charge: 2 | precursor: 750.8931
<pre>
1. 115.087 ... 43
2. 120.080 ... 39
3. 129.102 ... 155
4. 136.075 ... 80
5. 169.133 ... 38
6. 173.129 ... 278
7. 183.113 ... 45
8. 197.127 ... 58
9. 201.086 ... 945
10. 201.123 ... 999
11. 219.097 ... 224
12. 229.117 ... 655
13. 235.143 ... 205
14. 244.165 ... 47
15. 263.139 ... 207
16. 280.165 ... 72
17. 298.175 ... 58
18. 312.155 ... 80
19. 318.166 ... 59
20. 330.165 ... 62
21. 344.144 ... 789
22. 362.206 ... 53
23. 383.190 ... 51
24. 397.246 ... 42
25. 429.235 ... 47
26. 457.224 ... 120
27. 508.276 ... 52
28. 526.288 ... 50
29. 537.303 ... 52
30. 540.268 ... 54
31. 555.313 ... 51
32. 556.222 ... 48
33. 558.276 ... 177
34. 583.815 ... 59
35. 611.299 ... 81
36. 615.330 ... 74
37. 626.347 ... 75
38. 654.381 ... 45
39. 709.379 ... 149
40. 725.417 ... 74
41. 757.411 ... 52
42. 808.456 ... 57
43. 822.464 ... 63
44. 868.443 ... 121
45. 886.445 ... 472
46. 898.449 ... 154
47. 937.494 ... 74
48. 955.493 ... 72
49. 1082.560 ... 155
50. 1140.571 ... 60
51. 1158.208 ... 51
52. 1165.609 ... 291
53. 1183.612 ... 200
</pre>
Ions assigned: a2 at 201.123; y2-H2O at 201.086; b3 at 344.144; b2 at 229.117; b8 at 886.445; b11-H2O at 1165.609; y2 at 219.097; b11 at 1183.612; b5 at 558.276; b10 at 1082.560; b8-H2O at 868.443; b4 at 457.224; b6-H2O at 611.299; internal DLT-H2O at 312.155; y6 at 615.330; internal PVT-H2O at 280.165; internal DLT at 330.165; y3 at 318.166; internal PVT at 298.175; internal PV at 197.127; b5-H2O at 540.268; b7 at 757.411; internal PVTVE at 526.288; a4 at 429.235; internal PVTV at 397.246; internal PV-CO at 169.133
Matches:
#1 DLDLTAKEPVTVEA [0.99]
Mods: none
Elemental formula: C65H109N15O25
Calculated monoisotopic mass: 1499.7719 Da
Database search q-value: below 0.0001
Protein match: Guanosine nucleotide diphosphate dissociation inhibitor (CHLRE_09g388467v5, A8J146)
Protein positions: 429-442
Species: Chlamydomonas reinhardtii

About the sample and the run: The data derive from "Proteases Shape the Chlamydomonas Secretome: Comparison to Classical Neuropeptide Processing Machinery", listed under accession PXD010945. Sampled organism(s): Chlamydomonas reinhardtii. Soluble secretome of mating Chlamydomonas reinhardtii gametes (plus and minus mixed) was analysed to find proteases and cleaved extracellular matrix proteins such as pherophorins. Proteins were fractionated by SDS-PAGE gel slices and identified by LC-MS/MS. Runs are replicate secretome preparations without a comparison between conditions. The sample: material: soluble secretome of mating gametes; extract: SDS-PAGE gel slice, tryptic digest. The sample was digested using trypsin. MS instrument: Orbitrap Fusion.